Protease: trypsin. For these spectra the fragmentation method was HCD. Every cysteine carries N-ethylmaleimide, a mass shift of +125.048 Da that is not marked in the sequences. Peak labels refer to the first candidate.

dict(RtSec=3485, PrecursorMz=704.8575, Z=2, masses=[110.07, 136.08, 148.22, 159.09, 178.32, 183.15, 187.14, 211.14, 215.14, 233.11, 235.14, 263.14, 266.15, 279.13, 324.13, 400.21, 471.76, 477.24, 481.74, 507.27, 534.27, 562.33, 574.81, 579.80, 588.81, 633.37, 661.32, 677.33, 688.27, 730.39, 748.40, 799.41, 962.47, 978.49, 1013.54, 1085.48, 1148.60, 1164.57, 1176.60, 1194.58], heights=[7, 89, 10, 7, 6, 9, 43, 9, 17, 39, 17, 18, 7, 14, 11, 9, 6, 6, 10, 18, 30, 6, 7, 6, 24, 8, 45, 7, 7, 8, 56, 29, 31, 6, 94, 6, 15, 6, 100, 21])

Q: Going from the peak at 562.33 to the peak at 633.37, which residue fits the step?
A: Subtraction gives 71.04, which matches the residue mass of alanine (A) (71.04).

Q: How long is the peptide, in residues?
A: The peptide has 13 residues.

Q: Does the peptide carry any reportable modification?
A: No reportable modification.

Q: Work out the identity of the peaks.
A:
110.07: imm H
136.08: imm Y
183.15: int. LP-CO
187.14: a2
211.14: int. LP
215.14: b2
233.11: y2
235.14: int. YV-CO
263.14: int. YV
266.15: int. PPA
324.13: int. HAD
471.76: b9(2+)
507.27: b10(2+)
534.27: int. PIHAD
562.33: b5
579.80: b11-H2O(2+)
588.81: b11(2+)
633.37: b6
661.32: y6
730.39: b7-H2O
748.40: b7
1013.54: b10
1148.60: a11
1176.60: b11
1194.58: y11

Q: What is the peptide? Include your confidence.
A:
1. TLPIHADPPAYVD (confidence 0.99)

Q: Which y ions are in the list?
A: y2, y6 and y11.